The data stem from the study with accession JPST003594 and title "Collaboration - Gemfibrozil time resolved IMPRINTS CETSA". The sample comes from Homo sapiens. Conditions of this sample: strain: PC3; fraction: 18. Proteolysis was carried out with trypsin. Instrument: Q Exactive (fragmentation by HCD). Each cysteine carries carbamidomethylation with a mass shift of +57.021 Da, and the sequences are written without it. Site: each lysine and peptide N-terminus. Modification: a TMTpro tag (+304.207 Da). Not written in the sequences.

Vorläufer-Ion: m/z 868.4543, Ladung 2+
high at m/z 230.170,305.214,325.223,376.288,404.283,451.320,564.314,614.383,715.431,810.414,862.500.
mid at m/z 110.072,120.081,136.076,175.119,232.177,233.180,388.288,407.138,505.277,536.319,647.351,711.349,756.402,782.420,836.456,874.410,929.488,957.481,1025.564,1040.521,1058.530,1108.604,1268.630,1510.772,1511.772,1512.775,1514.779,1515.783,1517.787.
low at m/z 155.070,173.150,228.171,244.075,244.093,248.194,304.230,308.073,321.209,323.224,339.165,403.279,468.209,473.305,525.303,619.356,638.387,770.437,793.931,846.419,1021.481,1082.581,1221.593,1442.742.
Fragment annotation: imm. F at 120.081, imm. Y at 136.076, tag ion at 305.214, a1 at 376.288, b1 at 404.283, y1 at 451.320, a2 at 536.319, b2 at 564.314, y2 at 614.383, b3-CH4SO at 647.351, b3 at 711.349, y3 at 715.431, b4-CH4SO at 810.414, prec-CH4SO^2 at 836.456, a4 at 846.419, y4 at 862.500, b4 at 874.410, b5-CH4SO at 957.481, b5 at 1021.481, y5 at 1025.564, b6-CH4SO at 1058.530, y6-CH4SO at 1108.604, b7-CH4SO at 1221.593, y7-CH4SO at 1268.630
Candidate: VCM(+15.99)YFTYK (confidence 0.99)
Elemental formula: C68[13C]14H124N12[15N]4O20S2; Bonds covered: 7 of 7; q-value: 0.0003; From protein: Elongin-C (ELOC, Q15369); Protein's organism: Homo sapiens; Observed mass: 1734.894 Da